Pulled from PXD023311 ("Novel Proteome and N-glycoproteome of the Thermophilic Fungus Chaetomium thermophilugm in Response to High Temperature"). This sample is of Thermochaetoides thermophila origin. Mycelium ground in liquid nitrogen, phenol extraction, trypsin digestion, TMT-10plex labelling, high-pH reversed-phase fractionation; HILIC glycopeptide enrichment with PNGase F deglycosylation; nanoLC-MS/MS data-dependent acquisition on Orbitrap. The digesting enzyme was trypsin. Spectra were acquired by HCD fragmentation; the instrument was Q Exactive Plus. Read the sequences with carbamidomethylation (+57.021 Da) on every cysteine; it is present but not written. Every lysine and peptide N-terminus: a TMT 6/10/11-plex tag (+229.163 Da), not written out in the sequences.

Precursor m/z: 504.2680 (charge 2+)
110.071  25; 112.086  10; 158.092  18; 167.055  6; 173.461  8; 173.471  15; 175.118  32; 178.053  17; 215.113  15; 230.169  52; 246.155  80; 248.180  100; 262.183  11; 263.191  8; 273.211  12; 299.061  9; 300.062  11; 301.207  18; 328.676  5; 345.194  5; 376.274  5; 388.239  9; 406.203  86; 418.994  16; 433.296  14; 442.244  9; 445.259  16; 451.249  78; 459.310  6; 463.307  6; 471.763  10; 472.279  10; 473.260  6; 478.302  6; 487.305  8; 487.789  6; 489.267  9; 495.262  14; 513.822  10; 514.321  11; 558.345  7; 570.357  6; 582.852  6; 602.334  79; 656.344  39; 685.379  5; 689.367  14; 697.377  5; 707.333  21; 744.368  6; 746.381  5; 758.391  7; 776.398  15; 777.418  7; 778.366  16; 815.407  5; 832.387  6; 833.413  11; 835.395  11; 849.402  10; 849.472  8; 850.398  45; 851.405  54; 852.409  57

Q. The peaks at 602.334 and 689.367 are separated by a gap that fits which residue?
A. The peaks are 87.033 apart, matching serine (S) with residue mass 87.032.

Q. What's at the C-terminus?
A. It is arginine (R).

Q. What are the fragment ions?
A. 175.118: y1, 406.203: y4, 707.333: y7, 301.207: b1, 388.239: b2, 487.305: b3, 602.334: b4, 689.367: b5, 776.398: b6, 833.413: b7, 158.092: y1-17, 215.113: y2-17, 758.391: b6-18, 815.407: b7-18, 273.211: a1, 459.310: a3, 495.262: precursor-18^2, 112.086: imm R-17, 230.169: whole tag

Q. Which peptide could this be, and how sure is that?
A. ASVDSSGR
Assignment confidence: 99%
Not ruled out: none in contention

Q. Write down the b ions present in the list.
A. b1, b2, b3, b4, b5, b6 and b7.

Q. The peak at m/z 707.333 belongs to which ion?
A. The signal at m/z 707.333 corresponds to y7, namely the last 7 residues (SVDSSGR), charge 1+.

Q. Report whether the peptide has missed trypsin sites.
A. No missed sites.